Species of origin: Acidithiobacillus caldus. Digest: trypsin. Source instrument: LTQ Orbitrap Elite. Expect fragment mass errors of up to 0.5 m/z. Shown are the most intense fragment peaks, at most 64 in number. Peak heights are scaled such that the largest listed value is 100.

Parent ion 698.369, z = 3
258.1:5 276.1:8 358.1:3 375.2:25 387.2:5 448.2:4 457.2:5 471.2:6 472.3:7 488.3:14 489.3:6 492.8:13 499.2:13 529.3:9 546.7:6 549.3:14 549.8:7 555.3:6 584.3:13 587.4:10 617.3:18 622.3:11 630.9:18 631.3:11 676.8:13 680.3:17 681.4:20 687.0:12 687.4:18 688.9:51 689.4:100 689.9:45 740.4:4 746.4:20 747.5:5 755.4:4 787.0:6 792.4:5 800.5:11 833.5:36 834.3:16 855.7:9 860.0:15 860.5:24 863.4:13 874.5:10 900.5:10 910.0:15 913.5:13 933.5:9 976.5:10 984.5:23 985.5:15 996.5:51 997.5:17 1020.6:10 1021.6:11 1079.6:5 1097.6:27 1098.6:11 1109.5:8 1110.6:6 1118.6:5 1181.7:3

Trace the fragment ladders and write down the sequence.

The precursor at m/z 698.369 with charge 3+ has a neutral mass of 2092.085 Da.

Starting from water plus a proton (19.018), the y series reads from the C-terminus:
y2 276.1: +257.1 = perhaps A + W, or C(+57.02) + P, or E + K/Q, or R + T (order unknown)
y3 375.2: +99.1 = V
y4 488.3: +113.1 = L/I
y5 617.3: +129.0 = E
y6 746.4: +129.1 = E
y7 833.5: +87.1 = S
y8 996.5: +163.0 = Y
y9 1109.5: +113.0 = L/I
MH+ exceeds the last y ion by 983.6, corresponding to an open gap

Series: b; read from: N-terminus; start: a proton (1.007):
b? 358.1: +357.1 = an open gap
b? 471.2: +113.1 = L/I
b? 584.3: +113.1 = L/I
b? 800.5: +216.2 = perhaps D + T, or E + S (order unknown)
b? 913.5: +113.0 = L/I
b? 984.5: +71.0 = A
b? 1097.6: +113.1 = L/I

Reading, N- to C-terminus: <357.1>LL<216.2>LALYSEELV<257.1> (unresolved stretches are given as masses). L stands for leucine or isoleucine, which have the same mass.

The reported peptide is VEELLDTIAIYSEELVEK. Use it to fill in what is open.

The gap of 357.1 is VEE, calculated 357.154.
The gap of 216.2 is DT, calculated 216.075.
The gap of 257.1 is EK, calculated 257.138.
The peptide's calculated mass is 2092.083 Da.

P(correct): 99%
Peak labels:
258.1	y2-H2O
276.1	y2
358.1	b3
375.2	y3
457.2	b8^2
471.2	b4
488.3	y4
489.3	y4 M+1
492.8	b9^2
549.3	b10^2
555.3	y9^2
584.3	b5
617.3	y5
630.9	b11^2
681.4	b6-H2O
688.9	y12-H2O^2
746.4	y6
747.5	y6 M+1
755.4	y13^2
800.5	b7
833.5	y7
834.3	y7 M+1
900.5	b16-H2O^2
913.5	b8
933.5	y16^2
984.5	b9
985.5	b9 M+1
996.5	y8
1079.6	b10-H2O
1097.6	b10
1098.6	b10 M+1
1109.5	y9
1110.6	y9 M+1